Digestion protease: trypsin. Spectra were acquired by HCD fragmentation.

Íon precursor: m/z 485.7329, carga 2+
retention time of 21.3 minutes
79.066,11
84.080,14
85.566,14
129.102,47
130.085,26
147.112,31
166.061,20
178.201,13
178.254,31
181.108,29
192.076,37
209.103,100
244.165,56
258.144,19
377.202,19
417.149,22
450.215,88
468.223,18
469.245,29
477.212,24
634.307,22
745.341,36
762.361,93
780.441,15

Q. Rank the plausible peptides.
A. AHQEQTEK [99%]

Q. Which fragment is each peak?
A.
ion	m/z
y1	147.112
y3	377.202
y5	634.307
y6	762.361
y7^2	450.215
b2	209.103
y1-18	129.102
y1-17	130.085
y2-18	258.144
y6-17	745.341
a2	181.108
imm K-17	84.080

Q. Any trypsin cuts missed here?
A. None.